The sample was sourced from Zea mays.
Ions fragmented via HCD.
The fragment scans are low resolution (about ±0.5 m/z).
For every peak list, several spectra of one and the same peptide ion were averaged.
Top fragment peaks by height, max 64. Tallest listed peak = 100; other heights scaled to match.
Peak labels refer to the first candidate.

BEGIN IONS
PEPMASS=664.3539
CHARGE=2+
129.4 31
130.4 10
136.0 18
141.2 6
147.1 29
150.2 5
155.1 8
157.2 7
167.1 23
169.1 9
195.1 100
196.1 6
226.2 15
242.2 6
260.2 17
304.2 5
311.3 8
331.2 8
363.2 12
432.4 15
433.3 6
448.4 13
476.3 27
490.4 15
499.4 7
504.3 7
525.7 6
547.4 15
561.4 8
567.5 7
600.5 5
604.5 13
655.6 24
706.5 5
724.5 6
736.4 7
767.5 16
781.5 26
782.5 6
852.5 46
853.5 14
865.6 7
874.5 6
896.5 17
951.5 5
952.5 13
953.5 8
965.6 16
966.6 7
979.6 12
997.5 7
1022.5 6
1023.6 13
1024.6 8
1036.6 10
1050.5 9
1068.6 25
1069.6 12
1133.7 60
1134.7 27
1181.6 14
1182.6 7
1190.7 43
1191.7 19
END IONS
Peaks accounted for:
y1+ 147.1
y2+ 260.2
y3+ 331.2
y4+ 432.4
y5+ 561.4
y6+ 724.5
y7+ 781.5
y8+ 852.5
y9+ 965.6
y10+ 1036.6
y11+ 1133.7
y11++ 567.5
y12+ 1190.7
b2+ 195.1
b4+ 363.2
b5+ 476.3
b6+ 547.4
b7+ 604.5
b8+ 767.5
b9+ 896.5
b10+ 997.5
b10++ 499.4
b11+ 1068.6
b12+ 1181.6
y2-H2O+ 242.2
y6-H2O+ 706.5
b10-H2O+ 979.6
b11-H2O+ 1050.5
a2+ 167.1
parent-H2O++ 655.6
immonium Y 136.0
y7+ 13C 782.5
y8+ 13C 853.5
y9+ 13C 966.6
b11+ 13C 1069.6
y11+ 13C 1134.7
b12+ 13C 1182.6
y12+ 13C 1191.7
Proposed peptide: HGPAIAGYETALK
Assignment confidence: secure
Molecular formula: C60H94N16O18 | Calculated mass: 1326.6932 Da | Bonds covered: 12 of 12